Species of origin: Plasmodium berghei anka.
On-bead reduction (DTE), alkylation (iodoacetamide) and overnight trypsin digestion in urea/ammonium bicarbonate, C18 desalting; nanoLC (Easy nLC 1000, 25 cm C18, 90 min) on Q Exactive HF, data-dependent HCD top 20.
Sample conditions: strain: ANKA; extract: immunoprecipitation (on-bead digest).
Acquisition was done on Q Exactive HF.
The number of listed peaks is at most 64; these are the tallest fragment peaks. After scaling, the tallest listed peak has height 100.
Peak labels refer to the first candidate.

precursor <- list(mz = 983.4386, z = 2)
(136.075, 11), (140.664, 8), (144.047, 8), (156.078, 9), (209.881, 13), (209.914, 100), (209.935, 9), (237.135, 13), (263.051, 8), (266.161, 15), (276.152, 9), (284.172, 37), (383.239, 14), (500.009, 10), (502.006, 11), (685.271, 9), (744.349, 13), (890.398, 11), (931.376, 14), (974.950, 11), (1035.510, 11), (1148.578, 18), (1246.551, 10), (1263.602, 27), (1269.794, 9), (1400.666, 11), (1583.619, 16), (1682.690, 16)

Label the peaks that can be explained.
284.17 y2
383.24 y3
1035.51 y8
1148.58 y9
1263.60 y10
1400.67 y11
744.35 y12²⁺
890.40 y14²⁺
931.38 b8
1583.62 b13
1682.69 b14
266.16 y2-H2O
1246.55 y10-NH3
237.14 int VH
136.08 Imm-Y

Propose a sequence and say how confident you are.
ADYESHN(deam)LYTC(cam)EVVHK
Estimated confidence: secure
Competing matches: none found

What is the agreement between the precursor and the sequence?
The m/z should be 983.4360 in theory, so the error is +2.6 ppm.

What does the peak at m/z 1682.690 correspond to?
m/z 1682.690 is assigned as b14, that is, the first 14 residues (ADYESHNLYTCEVV), charge 1+.

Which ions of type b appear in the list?
b8, b13 and b14.

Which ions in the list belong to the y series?
y2, y3, y8, y9, y10, y11, y12 and y14.